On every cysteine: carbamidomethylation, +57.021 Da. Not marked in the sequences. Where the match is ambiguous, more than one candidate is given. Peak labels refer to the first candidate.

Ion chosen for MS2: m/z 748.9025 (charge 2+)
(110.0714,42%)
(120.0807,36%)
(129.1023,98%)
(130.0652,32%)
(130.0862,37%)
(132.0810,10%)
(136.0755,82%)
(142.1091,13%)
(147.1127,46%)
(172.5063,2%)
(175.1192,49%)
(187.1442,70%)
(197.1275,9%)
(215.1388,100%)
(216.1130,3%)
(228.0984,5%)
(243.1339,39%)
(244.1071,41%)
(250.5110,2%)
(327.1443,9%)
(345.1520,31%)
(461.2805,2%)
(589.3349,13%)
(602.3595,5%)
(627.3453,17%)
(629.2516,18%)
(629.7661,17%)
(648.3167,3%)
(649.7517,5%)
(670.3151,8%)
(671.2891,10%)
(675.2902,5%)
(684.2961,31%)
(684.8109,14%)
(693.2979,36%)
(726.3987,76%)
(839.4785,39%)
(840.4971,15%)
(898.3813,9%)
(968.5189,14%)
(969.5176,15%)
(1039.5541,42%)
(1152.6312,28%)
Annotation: 175.1192: y1, 461.2805: y4, 589.3349: y5, 726.3987: y6, 839.4785: y7, 968.5189: y8, 1039.5541: y9, 1152.6312: y10, 627.3453: y11++, 244.1071: b2, 345.1520: b3, 327.1443: b3-H2O, 216.1130: a2, 110.0714: Imm-H, 969.5176: y8 M+1
Top candidate: GWTLAELHQTGKR
Conf.: near certain, 99%
Formula: C66H105N21O19 | Theoretical neutral mass: 1495.7896 Da | Error: +0.6 ppm | Backbone bonds with an ion: 9 of 12 | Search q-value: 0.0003 | Measured neutral mass: 1495.790 Da | Residues whose order the peaks leave open: G1-W2, T10-K12

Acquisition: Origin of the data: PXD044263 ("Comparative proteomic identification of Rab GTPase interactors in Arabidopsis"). Sample species: Arabidopsis thaliana. Sample details: strain: Col-0; material: roots; treatment: naphthyl acetic acid; dose: 5 µM; time: 3 days after treatment (17 days growth); medium: 0.3x Murashige and Skoog, 1% sucrose, liquid; extract: anti-GFP co-immunoprecipitation of crosslinked microsomes. Cleavage enzyme: trypsin. Acquisition instrument: Q Exactive.